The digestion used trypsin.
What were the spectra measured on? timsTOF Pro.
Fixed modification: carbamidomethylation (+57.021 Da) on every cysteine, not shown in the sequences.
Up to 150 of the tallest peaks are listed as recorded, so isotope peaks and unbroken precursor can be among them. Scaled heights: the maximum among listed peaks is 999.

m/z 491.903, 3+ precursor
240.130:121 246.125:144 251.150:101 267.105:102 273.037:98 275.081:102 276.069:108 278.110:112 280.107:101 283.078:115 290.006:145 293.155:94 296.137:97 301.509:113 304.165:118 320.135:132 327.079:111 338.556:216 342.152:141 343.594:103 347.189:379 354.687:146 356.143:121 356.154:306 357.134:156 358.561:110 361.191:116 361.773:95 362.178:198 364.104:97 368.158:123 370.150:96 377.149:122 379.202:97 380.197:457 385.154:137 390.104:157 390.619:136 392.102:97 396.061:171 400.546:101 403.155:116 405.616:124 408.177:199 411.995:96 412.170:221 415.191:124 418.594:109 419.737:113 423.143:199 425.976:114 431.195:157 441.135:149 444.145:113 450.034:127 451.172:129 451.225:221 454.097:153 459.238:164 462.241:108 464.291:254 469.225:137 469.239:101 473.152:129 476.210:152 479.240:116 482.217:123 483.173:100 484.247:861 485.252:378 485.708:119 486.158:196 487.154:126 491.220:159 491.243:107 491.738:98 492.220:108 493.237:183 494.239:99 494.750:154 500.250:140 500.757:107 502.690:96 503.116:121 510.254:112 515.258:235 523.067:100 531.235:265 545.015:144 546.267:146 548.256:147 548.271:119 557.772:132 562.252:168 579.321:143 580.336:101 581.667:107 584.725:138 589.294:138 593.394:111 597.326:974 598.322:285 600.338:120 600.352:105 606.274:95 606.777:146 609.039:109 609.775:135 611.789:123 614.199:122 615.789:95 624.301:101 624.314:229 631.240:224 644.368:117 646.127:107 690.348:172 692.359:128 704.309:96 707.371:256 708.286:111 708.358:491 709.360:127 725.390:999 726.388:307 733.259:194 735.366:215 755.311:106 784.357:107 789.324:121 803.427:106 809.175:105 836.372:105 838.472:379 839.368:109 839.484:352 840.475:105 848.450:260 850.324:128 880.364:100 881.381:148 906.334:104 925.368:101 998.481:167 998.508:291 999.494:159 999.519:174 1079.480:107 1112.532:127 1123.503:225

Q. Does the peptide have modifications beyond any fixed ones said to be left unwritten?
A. The answer is no.

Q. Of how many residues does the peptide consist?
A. 12 residues long.

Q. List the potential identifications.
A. FVDNCLQLHEAK (0.99)

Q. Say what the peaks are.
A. 347.189 is y3, 354.687 is y6-17^2+, 390.104 is internal DNC, 419.737 is y7^2+, 451.225 is internal LHEA, 476.210 is b4, 484.247 is y4, 485.252 is y4 isotope, 515.258 is internal CLQL, 548.271 is y9-17^2+, 579.321 is y5-18, 597.326 is y5, 707.371 is y6-18, 708.358 is y6-17, 709.360 is y6-17 isotope, 725.390 is y6, 726.388 is y6 isotope, 838.472 is y7, 998.508 is y8, 999.519 is y8 isotope, 1112.532 is y9